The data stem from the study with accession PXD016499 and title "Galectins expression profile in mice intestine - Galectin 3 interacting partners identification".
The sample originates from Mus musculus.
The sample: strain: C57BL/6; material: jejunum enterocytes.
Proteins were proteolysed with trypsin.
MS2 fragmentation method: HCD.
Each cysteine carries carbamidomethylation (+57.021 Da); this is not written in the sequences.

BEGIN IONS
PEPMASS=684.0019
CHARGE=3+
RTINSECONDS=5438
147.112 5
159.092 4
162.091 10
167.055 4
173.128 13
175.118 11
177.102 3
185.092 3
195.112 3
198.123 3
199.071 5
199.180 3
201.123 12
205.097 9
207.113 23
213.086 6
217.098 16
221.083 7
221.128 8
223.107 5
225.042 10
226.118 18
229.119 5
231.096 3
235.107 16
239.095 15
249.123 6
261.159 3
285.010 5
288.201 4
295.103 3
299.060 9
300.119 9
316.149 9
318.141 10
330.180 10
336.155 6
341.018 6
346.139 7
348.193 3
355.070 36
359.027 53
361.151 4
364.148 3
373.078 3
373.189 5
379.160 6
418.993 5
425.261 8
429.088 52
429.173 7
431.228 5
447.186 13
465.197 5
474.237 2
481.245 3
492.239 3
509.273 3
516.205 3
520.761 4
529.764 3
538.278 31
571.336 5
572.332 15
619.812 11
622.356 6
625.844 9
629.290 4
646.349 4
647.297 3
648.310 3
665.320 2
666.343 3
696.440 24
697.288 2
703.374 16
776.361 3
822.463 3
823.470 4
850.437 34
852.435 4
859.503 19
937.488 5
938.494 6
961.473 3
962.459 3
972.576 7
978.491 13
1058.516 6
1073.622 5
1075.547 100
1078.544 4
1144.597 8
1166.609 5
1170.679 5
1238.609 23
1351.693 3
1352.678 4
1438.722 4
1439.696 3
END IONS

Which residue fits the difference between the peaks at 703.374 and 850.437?
The spacing of 147.063 matches phenylalanine (F), whose residue mass is 147.068.

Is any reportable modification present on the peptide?
No modification to report.

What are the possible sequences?
FSETFSLYPQFMFHLR
Probability correct: 0.99

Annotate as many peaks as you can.
  1075.547 y8
  850.437 y6
  538.278 y8^2+
  1238.609 y9
  207.113 a2
  217.098 b2-H2O
  235.107 b2
  703.374 y5
  572.332 y4
  978.491 y7
  447.186 b4-H2O
  175.118 y1
  619.812 y9^2+
  330.180 int FSL-H2O
  425.261 y3
  346.139 b3-H2O
  1058.516 y8-NH3
  336.155 a3
  465.197 b4
  373.189 int PQF
  1438.722 y11
  288.201 y2
  364.148 b3
  1351.693 y10
  348.193 int FSL
  961.473 y7-NH3
  529.764 y8-NH3^2+

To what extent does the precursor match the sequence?
Theoretical m/z = 684.0012, thus error = +1.0 ppm.

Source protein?
Protein transport protein Sec23A (Sec23a, Q01405), residues 570 to 585.

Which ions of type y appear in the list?
y1, y2, y3, y4, y5, y6, y7, y8, y9, y10 and y11.

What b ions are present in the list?
b2, b3 and b4.